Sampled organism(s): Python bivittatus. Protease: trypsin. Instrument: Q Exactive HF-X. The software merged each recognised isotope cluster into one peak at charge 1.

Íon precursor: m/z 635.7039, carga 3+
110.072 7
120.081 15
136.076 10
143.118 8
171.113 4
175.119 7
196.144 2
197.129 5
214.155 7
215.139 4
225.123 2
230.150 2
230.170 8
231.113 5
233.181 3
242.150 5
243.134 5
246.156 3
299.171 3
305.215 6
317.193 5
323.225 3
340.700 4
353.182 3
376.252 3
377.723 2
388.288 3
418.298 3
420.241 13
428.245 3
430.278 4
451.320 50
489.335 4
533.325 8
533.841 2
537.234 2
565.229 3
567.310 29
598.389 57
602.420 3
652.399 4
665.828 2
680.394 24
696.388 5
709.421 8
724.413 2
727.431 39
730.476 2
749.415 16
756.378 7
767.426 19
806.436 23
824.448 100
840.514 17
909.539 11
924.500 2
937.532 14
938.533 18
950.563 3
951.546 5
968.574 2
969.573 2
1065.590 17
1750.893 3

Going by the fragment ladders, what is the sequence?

The precursor at m/z 635.7039, charge 3+, has a neutral mass of 1904.090 Da.

The y series goes from the C-terminus, and its starting value is water plus a proton (19.018):
y1 451.320: +432.302 = K(+304.21)
y2 598.389: +147.069 = F
y3 727.431: +129.042 = E
y4 840.514: +113.083 = L/I
y5 968.574: +128.060 = Q
How far from the last y ion to MH+? 936.52 = an unread stretch

b series, reading in from the N-terminus, initial value a proton (1.007):
b1 420.241: +419.234 = D with the terminal +304.21
b2 567.310: +147.069 = F
b3 680.394: +113.084 = L/I
b4 767.426: +87.032 = S
b5 824.448: +57.022 = G
b6 937.532: +113.084 = L/I
b7 1065.590: +128.058 = Q

Sequence matched: (+304.21)-DFLSGIQIEFK(+304.21) (theoretical mass 1904.090 Da). These steps cannot tell L from I.

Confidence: almost certain, 99%
Peak identities: y1 (451.320); y2 (598.389); y3 (727.431); y4 (840.514); y5 (968.574); b1 (420.241); b2 (567.310); b3 (680.394); b4 (767.426); b5 (824.448); b6 (937.532); b7 (1065.590); y3-H2O (709.421); y5-H2O (950.563); y5-NH3 (951.546); b4-H2O (749.415); b5-H2O (806.436); a3 (652.399); a6 (909.539); int. GI-CO (143.118); int. GI (171.113); int. IQ-CO (214.155); int. IE-CO (215.139); int. IE-H2O (225.123); int. IQ (242.150); int. IE (243.134); int. GIQ (299.171); imm F (120.081); tag ion (305.215); y5 isotope (969.573)